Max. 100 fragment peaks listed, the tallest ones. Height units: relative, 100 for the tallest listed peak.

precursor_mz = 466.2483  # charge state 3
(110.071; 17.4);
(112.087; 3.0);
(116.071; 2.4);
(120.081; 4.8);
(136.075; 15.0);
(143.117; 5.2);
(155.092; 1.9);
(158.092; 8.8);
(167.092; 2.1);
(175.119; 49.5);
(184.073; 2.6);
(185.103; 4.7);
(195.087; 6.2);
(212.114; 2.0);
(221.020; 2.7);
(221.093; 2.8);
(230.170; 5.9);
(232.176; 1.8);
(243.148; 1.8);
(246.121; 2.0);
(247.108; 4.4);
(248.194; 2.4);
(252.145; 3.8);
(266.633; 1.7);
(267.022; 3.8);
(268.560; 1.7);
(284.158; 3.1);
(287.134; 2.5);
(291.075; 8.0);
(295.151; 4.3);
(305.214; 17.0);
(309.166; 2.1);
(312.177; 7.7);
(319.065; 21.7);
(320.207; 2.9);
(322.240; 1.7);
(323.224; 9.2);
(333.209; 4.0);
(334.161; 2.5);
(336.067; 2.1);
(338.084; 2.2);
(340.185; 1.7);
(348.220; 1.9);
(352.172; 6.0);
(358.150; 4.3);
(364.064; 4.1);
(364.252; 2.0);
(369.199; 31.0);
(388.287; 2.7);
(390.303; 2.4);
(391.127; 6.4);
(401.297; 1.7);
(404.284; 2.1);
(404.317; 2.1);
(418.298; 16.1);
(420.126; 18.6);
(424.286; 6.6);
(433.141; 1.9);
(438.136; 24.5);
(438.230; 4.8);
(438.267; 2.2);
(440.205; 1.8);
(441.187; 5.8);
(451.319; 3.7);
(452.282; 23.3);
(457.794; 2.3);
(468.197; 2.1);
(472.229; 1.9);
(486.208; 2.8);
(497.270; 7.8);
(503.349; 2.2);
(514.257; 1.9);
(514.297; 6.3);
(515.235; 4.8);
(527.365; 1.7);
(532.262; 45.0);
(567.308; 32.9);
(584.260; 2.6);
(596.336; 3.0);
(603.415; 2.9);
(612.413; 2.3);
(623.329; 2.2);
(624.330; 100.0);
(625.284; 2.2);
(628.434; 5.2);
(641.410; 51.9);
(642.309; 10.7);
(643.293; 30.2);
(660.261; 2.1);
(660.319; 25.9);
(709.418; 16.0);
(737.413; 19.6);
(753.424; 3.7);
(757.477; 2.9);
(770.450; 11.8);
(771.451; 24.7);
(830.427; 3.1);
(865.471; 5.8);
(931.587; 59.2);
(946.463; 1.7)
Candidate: (+304.21)-FDGLQYGHR
Assignment confidence: 99%
Alternatives: none close
Modifications: a TMTpro tag on the N-terminus; Chemical formula: C57[13C]7H94N16[15N]2O17; Explained intensity: 54%; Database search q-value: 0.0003; Protein match: Glutamyl-tRNA(Gln) amidotransferase subunit A, mitochondrial (Qrsl1, Q9CZN8); Taxon: Mus musculus; Neutral mass: 1395.723 Da; Order not shown by the fragments: none
Marked peaks: imm(H) (110.071), imm(R-NH3) (112.087), imm(F) (120.081), imm(Y) (136.075), y1-NH3 (158.092), internal GH-CO (167.092), y1 (175.119), y3++ (185.103), internal GH (195.087), internal YG (221.093), y4++ (266.633), y2-NH3 (295.151), cleaved tag (305.214), y2 (312.177), y3-NH3 (352.172), internal YGH (358.150), y3 (369.199), a1 (424.286), b1 (452.282), internal QYGH (486.208), y4-NH3 (515.235), y4 (532.262), b2 (567.308), a3 (596.336), b3 (624.330), y5-NH3 (643.293), y5 (660.319), a4 (709.418), b4 (737.413), y7 (830.427), b5 (865.471)

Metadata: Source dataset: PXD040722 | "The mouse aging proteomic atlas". This one is from Mus musculus. Sample details: strain: C57BL/6J; genotype: wild type; mixed in run: ages 6, 15, 24 and 30 months. Proteins were proteolysed with trypsin. MS used: Orbitrap Fusion Lumos.